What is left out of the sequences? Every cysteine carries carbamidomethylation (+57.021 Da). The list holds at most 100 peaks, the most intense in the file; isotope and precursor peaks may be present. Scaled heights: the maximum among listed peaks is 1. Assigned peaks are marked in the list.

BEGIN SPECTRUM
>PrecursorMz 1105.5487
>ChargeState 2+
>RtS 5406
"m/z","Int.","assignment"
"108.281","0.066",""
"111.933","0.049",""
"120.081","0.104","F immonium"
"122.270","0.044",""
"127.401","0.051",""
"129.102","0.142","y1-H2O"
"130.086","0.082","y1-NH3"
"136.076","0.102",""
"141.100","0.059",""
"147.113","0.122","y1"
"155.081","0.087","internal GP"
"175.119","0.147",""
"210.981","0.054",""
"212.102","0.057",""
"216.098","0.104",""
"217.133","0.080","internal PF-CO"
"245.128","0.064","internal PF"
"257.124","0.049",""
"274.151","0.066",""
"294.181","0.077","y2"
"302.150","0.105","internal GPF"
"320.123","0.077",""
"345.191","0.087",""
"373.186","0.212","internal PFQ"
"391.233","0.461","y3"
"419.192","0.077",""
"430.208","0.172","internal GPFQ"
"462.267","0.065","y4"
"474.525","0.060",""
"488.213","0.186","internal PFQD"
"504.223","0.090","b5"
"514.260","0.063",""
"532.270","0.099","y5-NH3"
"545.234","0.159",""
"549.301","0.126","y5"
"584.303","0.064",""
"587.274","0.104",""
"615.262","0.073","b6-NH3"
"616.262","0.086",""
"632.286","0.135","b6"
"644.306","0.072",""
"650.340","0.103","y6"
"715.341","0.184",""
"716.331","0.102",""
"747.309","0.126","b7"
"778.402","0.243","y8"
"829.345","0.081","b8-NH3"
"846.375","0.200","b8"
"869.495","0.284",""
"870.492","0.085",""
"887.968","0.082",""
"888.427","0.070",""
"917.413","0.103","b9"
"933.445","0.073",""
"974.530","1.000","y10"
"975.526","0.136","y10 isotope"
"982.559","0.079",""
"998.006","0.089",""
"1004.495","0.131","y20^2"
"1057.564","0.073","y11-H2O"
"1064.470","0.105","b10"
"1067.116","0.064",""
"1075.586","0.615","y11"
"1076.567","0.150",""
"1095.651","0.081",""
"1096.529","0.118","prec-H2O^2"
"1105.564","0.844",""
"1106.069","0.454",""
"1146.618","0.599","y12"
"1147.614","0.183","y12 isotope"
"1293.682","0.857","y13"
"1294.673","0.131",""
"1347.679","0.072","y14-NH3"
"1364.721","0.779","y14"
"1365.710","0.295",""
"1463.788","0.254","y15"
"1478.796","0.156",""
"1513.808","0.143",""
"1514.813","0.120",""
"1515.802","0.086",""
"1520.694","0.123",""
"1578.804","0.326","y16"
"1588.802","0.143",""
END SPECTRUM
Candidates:
  MAGPFQDVAFATPVGATSAPFK (99%)
Monoisotopic mass: 2209.0878 Da
Share of listed intensity explained: 61%
Backbone bonds with an ion: 16 of 21
Species: Marchantia polymorpha
Observed mass: 2209.083 Da
Residues whose order the peaks leave open: M1-A2, G3-F5, P13-V14, G15-A16

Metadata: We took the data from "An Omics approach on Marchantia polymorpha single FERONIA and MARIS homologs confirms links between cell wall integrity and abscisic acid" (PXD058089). Taxonomy: Marchantia polymorpha. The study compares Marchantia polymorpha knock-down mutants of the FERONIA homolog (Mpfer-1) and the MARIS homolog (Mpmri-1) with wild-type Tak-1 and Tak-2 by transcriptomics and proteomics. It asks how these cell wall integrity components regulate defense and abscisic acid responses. Conditions of this sample: run type: fraction series; material: thallus with rhizoids; pooled conditions: Tak-1, Tak-2, Mpfer-1, Mpmri-1; extract: strong cation exchange fractionation; fraction: SCX fraction 7. The proteins had been digested by trypsin. The instrument was Q Exactive Plus, and the fragmentation method was HCD.